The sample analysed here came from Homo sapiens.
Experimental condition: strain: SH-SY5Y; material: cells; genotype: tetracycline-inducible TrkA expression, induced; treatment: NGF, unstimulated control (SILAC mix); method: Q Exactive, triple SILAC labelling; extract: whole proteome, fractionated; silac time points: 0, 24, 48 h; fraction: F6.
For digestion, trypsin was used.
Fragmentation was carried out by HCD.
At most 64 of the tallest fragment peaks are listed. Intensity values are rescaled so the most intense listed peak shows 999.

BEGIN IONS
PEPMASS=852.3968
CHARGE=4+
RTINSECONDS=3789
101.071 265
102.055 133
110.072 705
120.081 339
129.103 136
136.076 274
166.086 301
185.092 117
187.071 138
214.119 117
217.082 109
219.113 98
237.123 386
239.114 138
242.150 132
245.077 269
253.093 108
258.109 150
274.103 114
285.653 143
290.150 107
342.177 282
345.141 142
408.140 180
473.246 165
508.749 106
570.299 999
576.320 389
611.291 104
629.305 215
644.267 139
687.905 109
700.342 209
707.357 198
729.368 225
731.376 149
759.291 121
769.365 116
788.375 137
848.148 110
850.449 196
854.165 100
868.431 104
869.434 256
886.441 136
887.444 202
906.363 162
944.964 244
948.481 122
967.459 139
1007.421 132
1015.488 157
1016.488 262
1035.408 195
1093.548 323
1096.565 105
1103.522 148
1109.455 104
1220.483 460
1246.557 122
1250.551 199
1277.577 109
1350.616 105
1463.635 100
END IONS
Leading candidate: DEYVHDFEGQPSLSTEGHSIQTIQHPPSNR isolated at M+1 (80%); DEYVHDFEGQ[+0.9840]PSLSTEGHSIQTIQHPPSNR (10%)
Protein match: Mothers against decapentaplegic homolog 4 (SMAD4, Q13485)
Neutral mass: 3405.558 Da (M+1 peak)
Assignments, assuming the first: 473.246 -> y4, 570.299 -> y5 +P, 285.653 -> y5^2+, 707.357 -> y6 +H, 944.964 -> y17^2+, 1093.548 -> y20^2+ +PSL, 729.368 -> y20^3+, 245.077 -> b2 +DE, 408.140 -> b3 +Y, 644.267 -> b5 +VH, 759.291 -> b6 +D, 906.363 -> b7 +F, 1035.408 -> b8 +E, 1220.483 -> b10 +GQ, 1277.577 -> b23-NH3^2+, 217.082 -> a2, 185.092 -> int(PS), 187.071 -> int(EG), 242.150 -> int(IQ), 253.093 -> int(HD), 101.071 -> imm. Q, 102.055 -> imm. E, 110.072 -> imm. H, 120.081 -> imm. F, 136.076 -> imm. Y